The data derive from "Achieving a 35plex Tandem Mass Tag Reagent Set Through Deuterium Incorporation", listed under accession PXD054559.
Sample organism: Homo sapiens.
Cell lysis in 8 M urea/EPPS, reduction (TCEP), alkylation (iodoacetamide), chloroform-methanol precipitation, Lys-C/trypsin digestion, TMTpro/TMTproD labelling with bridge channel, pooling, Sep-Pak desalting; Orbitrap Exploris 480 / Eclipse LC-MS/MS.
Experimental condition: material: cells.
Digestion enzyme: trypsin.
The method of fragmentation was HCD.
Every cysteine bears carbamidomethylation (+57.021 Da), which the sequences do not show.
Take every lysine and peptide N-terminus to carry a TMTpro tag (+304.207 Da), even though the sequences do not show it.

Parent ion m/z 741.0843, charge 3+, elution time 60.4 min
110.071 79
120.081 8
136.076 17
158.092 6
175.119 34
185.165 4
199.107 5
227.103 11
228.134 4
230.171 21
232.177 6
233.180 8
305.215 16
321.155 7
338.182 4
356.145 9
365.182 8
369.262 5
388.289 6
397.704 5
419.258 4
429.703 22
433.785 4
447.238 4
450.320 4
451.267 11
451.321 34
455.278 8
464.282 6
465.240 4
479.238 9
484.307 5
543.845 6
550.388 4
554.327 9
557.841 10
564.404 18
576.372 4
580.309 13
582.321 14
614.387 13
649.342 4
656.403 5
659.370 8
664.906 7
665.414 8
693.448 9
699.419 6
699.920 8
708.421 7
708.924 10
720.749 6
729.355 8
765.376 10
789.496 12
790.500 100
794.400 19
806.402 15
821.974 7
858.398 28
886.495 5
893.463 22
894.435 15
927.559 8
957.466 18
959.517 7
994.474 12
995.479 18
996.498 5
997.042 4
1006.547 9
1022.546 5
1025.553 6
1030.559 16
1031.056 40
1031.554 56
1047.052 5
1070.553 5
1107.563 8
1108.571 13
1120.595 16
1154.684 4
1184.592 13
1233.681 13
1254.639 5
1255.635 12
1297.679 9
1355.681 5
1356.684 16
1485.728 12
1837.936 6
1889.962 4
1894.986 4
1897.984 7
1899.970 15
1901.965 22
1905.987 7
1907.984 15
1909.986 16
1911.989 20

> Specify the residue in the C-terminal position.
Arginine [R].

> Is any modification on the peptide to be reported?
Modifications to report: none.

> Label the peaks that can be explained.
| m/z | ion |
|---|---|
| 175.119 | y1 +R |
| 338.182 | y2 +Y |
| 451.267 | y3 +L |
| 580.309 | y4 +E |
| 806.402 | y6 +PE |
| 994.474 | y8 +TS |
| 1107.563 | y9 +L |
| 1254.639 | y10 +F |
| 1355.681 | y11 +T |
| 369.262 | b1++ +K |
| 433.785 | b2++ +E |
| 484.307 | b3++ +T |
| 557.841 | b4++ +F |
| 614.387 | b5++ +L |
| 664.906 | b6++ +T |
| 708.421 | b7++ +S |
| 158.092 | y1-NH3 |
| 321.155 | y2-NH3 |
| 699.419 | b7-H2O++ |
| 120.081 | immonium F |
| 136.076 | immonium Y |
| 305.215 | intact tag |
| 699.920 | b7-H2O++ isotope |
| 708.924 | b7++ isotope |

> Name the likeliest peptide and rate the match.
KETFLTSPEELYR
Probability correct: 99%
Alternative assignments: none close

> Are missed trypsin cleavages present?
Count: 1. Location: after K1.